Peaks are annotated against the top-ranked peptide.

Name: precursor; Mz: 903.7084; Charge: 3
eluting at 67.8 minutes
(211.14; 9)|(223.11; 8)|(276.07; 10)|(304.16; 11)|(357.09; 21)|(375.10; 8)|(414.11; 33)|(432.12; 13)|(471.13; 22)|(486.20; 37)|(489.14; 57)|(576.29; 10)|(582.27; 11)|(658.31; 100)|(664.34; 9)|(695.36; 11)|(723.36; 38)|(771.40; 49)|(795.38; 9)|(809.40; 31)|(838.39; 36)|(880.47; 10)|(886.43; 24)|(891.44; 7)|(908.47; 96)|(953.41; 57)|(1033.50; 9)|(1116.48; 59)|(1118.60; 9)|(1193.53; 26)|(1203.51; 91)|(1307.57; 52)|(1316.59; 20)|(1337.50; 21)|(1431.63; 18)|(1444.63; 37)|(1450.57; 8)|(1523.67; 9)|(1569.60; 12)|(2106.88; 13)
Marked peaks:
- y5, 658.31
- b6, 489.14
- y10, 1307.57
- y6, 771.40
- y11, 1444.63
- b5-18, 414.11
- y9, 1193.53
- y7, 886.43
- b6-18, 471.13
- b4-18, 357.09
- b5, 432.12
- y2, 304.16
- y8, 1033.50
- internal IP, 211.14
- b4, 375.10
Top candidate: C[Pyro-carbamidomethyl]SGSGGISFDQWHNC[Carbamidomethyl]FDIPQEER
Reliability: 70%
Measured neutral mass: 2708.103 Da

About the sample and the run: The sample comes from Schistosoma mansoni. Digestion was done with trypsin.